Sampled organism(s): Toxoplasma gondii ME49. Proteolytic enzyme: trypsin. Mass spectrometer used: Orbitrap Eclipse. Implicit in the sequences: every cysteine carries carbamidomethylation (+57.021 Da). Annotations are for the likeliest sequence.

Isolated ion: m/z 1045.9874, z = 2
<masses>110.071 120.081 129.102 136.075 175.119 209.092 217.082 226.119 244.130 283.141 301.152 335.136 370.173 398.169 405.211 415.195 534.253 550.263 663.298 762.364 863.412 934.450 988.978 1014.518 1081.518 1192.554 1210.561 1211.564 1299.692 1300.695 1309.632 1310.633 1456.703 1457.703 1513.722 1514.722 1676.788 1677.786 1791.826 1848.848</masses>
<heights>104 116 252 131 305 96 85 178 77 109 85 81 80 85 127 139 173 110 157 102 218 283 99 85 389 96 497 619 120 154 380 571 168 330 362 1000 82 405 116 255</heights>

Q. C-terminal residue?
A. R (arginine).

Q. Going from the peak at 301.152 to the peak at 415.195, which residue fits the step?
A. A difference of 114.043 is observed; it matches asparagine (N), residue mass 114.043.

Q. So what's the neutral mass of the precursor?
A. 2089.960 Da [(m/z − 1.00728) × 2].

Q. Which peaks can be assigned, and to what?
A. y1 = 175.119, y3 = 405.211, y4 = 534.253, y5 = 663.298, y6 = 762.364, y7 = 863.412, y8 = 934.450, y9 = 1081.518, y10 = 1210.561, y11 = 1309.632, y12 = 1456.703, y13 = 1513.722, y14 = 1676.788, b2 = 244.130, b3 = 301.152, b4 = 415.195, y10-H2O = 1192.554, b2-H2O = 226.119, b3-H2O = 283.141, b4-NH3 = 398.169, internal GNY = 335.136, imm. F = 120.081, imm. Y = 136.075, y10 13C = 1211.564, y11 13C = 1310.633

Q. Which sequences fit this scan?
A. DKGNYGFVEFATVEETER (confidence 0.99)